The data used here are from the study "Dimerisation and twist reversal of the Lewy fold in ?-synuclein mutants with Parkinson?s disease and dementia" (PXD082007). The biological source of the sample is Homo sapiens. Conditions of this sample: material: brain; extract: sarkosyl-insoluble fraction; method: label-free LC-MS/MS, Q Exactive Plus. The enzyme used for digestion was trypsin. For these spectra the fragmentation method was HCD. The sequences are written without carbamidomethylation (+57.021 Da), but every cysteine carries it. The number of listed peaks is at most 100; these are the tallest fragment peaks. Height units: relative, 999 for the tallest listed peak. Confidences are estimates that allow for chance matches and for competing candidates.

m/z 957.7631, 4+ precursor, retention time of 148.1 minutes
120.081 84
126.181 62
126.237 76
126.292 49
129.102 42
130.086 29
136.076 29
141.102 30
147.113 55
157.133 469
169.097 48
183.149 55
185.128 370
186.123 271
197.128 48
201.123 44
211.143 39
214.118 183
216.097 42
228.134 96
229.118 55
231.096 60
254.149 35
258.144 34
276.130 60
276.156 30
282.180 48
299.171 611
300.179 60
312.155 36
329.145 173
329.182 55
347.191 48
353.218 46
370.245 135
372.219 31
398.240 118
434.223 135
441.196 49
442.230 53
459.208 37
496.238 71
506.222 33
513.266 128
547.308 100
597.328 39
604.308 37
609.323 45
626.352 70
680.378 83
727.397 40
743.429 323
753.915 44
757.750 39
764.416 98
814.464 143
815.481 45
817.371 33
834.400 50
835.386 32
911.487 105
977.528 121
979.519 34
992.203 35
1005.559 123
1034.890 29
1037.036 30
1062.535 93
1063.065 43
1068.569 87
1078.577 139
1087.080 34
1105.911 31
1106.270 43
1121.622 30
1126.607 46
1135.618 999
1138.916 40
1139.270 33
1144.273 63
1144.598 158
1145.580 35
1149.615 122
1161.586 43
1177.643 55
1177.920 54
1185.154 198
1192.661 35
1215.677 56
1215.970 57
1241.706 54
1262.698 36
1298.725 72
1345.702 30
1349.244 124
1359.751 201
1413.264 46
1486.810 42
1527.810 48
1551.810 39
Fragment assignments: [(120.081, "F immonium"), (129.102, "y1-H2O"), (130.086, "y1-NH3"), (136.076, "Y immonium"), (141.102, "internal-AP-CO"), (147.113, "y1"), (157.133, "a2"), (169.097, "internal-AP"), (183.149, "internal-PL-CO"), (185.128, "b2"), (186.123, "internal-NV-CO"), (197.128, "internal-VP"), (201.123, "internal-IS"), (211.143, "internal-PL"), (214.118, "internal-NV"), (216.097, "internal-TN"), (228.134, "internal-LN"), (229.118, "internal-DL"), (231.096, "internal-TE"), (258.144, "y2-H2O"), (276.156, "y2"), (282.180, "internal-PLA"), (299.171, "b3"), (329.145, "internal-NVD"), (329.182, "y3-H2O"), (347.191, "y3"), (370.245, "a4"), (372.219, "y7^2"), (398.240, "b4"), (434.223, "y4"), (442.230, "internal-LNVD"), (459.208, "internal-DLTE"), (496.238, "b5-NH3"), (506.222, "internal-TEFQ"), (513.266, "b5"), (547.308, "y5"), (597.328, "internal-PVISAE"), (609.323, "b6-NH3"), (626.352, "b6"), (680.378, "y13^2"), (727.397, "b7"), (743.429, "y7"), (753.915, "y14^2"), (764.416, "internal-PYPRIH"), (814.464, "y8"), (977.528, "y9"), (1005.559, "y18^2"), (1078.577, "y10"), (1126.607, "y20-H2O^2"), (1135.618, "y20^2"), (1144.273, "y30^3"), (1144.598, "y30^3 isotope"), (1149.615, "y11"), (1185.154, "y21^2"), (1241.706, "y22^2"), (1262.698, "y12"), (1298.725, "y23^2"), (1349.244, "y24^2"), (1359.751, "y13"), (1413.264, "y25^2"), (1486.810, "y26^2")]
Proposed sequence: ALNVDLTEFQTNLVPYPRIHFPLATYAPVISAEK
Confidence in the match: 99%
Chemical formula: C179H275N43O50; Monoisotopic mass: 3827.0298 Da; Precursor mass error: -1.7 ppm; Matched intensity: 80%; Cleavages seen: 27 of 33; Observed mass: 3827.023 Da; Cleavage: one end was not made by the enzyme; Stretches of unproven order: A1-L2, P15-Y16, P17-H20, P28-V29